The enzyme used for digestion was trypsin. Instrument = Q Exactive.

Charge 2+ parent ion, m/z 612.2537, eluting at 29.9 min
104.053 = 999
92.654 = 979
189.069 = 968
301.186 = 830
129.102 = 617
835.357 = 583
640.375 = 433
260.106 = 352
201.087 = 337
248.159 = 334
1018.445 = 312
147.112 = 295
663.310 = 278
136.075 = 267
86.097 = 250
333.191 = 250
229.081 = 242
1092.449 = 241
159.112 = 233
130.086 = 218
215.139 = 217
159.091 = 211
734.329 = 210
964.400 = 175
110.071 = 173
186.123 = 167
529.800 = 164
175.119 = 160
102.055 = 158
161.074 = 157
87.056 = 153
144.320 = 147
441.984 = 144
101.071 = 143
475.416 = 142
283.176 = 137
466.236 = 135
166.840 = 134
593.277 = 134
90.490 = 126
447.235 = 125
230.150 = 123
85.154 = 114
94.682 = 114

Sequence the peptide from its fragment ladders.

The neutral mass calculated from the precursor m/z 612.2537 and charge 2+ is 1222.493 Da.

y series, C-terminal residue first, counted from water plus a proton (19.018):
y1 147.112: +128.094 = K
y2 333.191: +186.079 = W
y3 447.235: +114.044 = N
y5 663.310: +216.075 = a gap consistent with D + T, or E + S
y7 835.357: +172.047 = a gap consistent with D + G
y8 964.400: +129.043 = E
y ion 1092.449: +128.049 = a gap consistent with Q, or A + G
Beyond the last y ion, up to the whole peptide (MH+): 131.05 = M

b ladder from the N-terminus, baseline proton = 1.007:
b2 189.069: +188.062 = a gap consistent with G + M, or S + T
b3 260.106: +71.037 = A

From b 189.069, y 1092.449 and the neutral mass: 57.01 = G

These steps get as far as MGAE(172.047 Da)(216.075 Da)NWK, leaving the gaps open.

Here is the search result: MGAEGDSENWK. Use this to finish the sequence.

GD accounts for the 172.047 gap (calc. 172.048).
SE accounts for the 216.075 gap (calc. 216.075).
Total: 1222.492 Da calculated, 1222.493 Da from the precursor.

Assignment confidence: 0.99
Fragment ions:
ion	m/z
Imm-M	104.053
b2	189.069
y1-H2O	129.102
y7	835.357
b3	260.106
y1	147.112
y5	663.310
y2	333.191
y10	1092.449
y1-NH3	130.086
Imm-W	159.091
y8	964.400
Imm-E	102.055
a2	161.074
Imm-N	87.056
y3	447.235